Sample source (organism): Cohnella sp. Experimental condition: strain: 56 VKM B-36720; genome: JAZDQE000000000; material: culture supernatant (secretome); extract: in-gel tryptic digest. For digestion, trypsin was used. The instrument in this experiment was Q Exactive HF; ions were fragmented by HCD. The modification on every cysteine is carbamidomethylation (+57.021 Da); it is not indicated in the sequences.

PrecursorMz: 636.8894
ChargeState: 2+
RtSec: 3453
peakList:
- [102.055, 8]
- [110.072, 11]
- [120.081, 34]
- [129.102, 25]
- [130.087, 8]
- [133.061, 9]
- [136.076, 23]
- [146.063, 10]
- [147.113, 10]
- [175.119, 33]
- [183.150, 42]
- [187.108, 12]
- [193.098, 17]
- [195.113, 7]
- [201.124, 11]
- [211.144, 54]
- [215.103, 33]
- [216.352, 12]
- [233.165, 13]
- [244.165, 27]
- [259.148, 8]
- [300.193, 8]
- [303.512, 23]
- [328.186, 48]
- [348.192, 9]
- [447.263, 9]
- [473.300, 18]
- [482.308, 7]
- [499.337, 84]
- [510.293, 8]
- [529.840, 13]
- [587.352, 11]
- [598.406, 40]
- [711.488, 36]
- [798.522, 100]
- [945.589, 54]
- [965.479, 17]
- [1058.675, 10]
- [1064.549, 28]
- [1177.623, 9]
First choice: VDLFSLVPVKR - near certain, 99%
Mods: none | Molecular formula: C60H101N15O15 | Monoisotopic mass: 1271.7602 Da | Precursor mass error: +3.2 ppm | Bonds covered: 8 of 10 | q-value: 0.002 | Order not fixed by the main ion series: P8-K10
Peak labels: 120.081 [immonium F], 175.119 [y1], 187.108 [a2], 201.124 [int SL], 215.103 [b2], 300.193 [a3], 328.186 [b3], 348.192 [int LFS], 447.263 [int FSLV], 473.300 [y8(2+)], 482.308 [y4-NH3], 499.337 [y4], 529.840 [y9(2+)], 587.352 [y10(2+)], 598.406 [y5], 711.488 [y6], 798.522 [y7], 945.589 [y8], 1058.675 [y9]